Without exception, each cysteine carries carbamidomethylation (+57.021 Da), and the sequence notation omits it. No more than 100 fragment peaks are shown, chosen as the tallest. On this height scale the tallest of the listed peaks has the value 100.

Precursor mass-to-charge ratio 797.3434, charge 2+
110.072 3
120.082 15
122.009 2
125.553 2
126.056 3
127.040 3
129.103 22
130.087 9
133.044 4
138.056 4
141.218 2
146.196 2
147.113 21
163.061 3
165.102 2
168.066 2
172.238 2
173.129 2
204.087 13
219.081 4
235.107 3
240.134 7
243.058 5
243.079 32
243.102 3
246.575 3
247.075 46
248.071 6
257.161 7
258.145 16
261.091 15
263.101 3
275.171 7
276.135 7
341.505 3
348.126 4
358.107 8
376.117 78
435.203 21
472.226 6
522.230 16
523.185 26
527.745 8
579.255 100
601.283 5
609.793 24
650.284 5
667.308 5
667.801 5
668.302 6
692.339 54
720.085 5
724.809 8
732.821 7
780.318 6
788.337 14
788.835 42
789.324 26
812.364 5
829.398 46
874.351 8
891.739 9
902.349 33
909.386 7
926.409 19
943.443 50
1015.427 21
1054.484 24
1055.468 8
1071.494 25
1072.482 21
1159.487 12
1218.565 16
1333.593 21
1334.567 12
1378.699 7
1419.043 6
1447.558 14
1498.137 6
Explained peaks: 579.255 is y5; 376.117 is b3; 692.339 is y6; 943.443 is y8; 247.075 is int MD; 829.398 is y7; 788.835 is p-NH3^2; 902.349 is b7; 243.079 is b2-H2O; 523.185 is b4; 1071.494 is y9; 609.793 is y10^2; 1054.484 is y9-NH3; 129.103 is y1-H2O; 435.203 is y3; 1333.593 is y11; 147.113 is y1; 1015.427 is b8; 926.409 is y8-NH3; 258.145 is y2-NH3; 1218.565 is y10; 522.230 is y4; 120.082 is imm(F); 261.091 is b2; 788.337 is p-H2O^2; 1447.558 is b12; 1159.487 is b10; 130.087 is y1-NH3; 527.745 is y9-NH3^2; 358.107 is b3-H2O; 874.351 is a7; 276.135 is int FQ; 732.821 is y12^2; 257.161 is y2-H2O; 275.171 is y2; 472.226 is y8^2; 248.071 is int SC; 601.283 is y10-NH3^2; 667.308 is y11^2; 812.364 is y7-NH3; 348.126 is a3; 219.081 is int MD-CO; 133.044 is imm(C(cam)); 263.101 is int DF; 110.072 is imm(H); 235.107 is int DF-CO
Peptide candidates: {"[+42.0106]-SMDFQNHLGSCQK": 0.99}
Modifications: acetylation on the N-terminus
Chemical formula: C65H100N20O23S2
Calculated monoisotopic mass: 1592.6712 Da
Error: +0.7 ppm
Matched intensity: 82%
Cleavages seen: 12 of 12
Protein match: Epidermal growth factor receptor (EGFR, P00533)
Protein positions: 177-189

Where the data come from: Material from Homo sapiens was analysed. Conditions of this sample: material: cells; extract: EGFR immunoprecipitate; method: AP-MS, Q Exactive. Fragmentation was carried out by HCD.